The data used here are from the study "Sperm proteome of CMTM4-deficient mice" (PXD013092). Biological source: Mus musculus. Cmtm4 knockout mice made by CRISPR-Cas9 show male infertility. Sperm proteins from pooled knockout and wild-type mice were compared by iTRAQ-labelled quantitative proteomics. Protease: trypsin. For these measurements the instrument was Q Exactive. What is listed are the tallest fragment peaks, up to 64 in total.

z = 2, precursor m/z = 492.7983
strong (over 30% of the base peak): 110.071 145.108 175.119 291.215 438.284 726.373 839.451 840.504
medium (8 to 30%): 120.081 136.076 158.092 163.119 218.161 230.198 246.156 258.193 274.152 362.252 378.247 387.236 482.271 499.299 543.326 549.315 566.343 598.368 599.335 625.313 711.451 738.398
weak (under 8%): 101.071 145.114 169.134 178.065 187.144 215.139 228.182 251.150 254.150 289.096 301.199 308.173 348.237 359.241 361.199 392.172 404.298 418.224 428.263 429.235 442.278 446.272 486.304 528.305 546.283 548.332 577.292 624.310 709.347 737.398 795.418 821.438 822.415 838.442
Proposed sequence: [iTRAQ4plex]-ELVGPVAR
Posterior probability: 90%
Modifications: an iTRAQ 4-plex tag on the N-terminus; Elemental formula: C41[13C]3H77N12[15N]O12; Matched intensity: 32%; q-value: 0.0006; From protein: Very long-chain specific acyl-CoA dehydrogenase, mitochondrial (Acadvl, P50544); Residues: 105-112; Organism: Mus musculus; Observed mass: 983.582 Da; Order not fixed by the main ion series: P5-V6
Fragment matches:
175.119 y1
246.156 y2
442.278 y4
499.299 y5
598.368 y6
711.451 y7
274.152 b1
387.236 b2
486.304 b3
543.326 b4
158.092 y1-NH3
482.271 y5-NH3
359.241 a2
254.150 VGP internal
145.108 intact tag